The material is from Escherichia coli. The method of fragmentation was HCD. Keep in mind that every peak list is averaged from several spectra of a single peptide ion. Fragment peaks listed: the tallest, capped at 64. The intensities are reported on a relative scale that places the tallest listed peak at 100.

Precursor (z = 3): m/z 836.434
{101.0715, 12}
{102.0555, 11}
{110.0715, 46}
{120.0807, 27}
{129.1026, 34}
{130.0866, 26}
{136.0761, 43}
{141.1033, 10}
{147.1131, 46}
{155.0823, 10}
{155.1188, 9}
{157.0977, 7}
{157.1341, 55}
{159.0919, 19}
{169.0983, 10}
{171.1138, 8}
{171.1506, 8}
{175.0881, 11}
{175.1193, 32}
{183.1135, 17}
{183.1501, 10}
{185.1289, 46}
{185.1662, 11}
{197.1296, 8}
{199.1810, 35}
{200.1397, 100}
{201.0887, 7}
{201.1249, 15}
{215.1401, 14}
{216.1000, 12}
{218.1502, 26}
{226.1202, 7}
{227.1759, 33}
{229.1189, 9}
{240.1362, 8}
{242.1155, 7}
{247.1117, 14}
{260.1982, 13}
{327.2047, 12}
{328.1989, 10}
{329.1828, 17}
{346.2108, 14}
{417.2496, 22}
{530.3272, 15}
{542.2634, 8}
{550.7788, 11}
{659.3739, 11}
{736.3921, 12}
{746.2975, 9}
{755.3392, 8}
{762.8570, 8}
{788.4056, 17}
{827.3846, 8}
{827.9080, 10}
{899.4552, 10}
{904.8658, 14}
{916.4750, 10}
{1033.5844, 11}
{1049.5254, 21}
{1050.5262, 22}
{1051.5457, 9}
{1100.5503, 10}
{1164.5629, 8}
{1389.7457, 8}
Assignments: 147.1131 -> y1 +K; 218.1502 -> y2 +A; 346.2108 -> y3 +Q; 417.2496 -> y4 +A; 530.3272 -> y5 +L; 659.3739 -> y6 +E; 788.4056 -> y7 +E; 185.1289 -> b2 +AL; 1033.5844 -> b10; 1389.7457 -> b13 +LEN; 129.1026 -> y1-H2O; 130.0866 -> y1-NH3; 200.1397 -> y2-H2O; 201.1249 -> y2-NH3; 328.1989 -> y3-H2O; 329.1828 -> y3-NH3; 1100.5503 -> y9-H2O; 550.7788 -> y9-H2O^2; 916.4750 -> b16-NH3^2; 157.1341 -> a2; 101.0715 -> immonium Q; 102.0555 -> immonium E; 110.0715 -> immonium H; 159.0919 -> immonium W
Interpretation: ALLTNVHGLNLENWQ(ox)EELAQAK
Estimated probability: 0.90
Other possibilities: none close
Mods: oxidation on Q15
Molecular formula: C110H175N31O36
Calculated mass: 2506.2816 Da
Intensity explained: 52%
Bond coverage: 10 of 21
Source protein: Bifunctional aspartokinase/homoserine dehydrogenase 1 (thrA, P00561)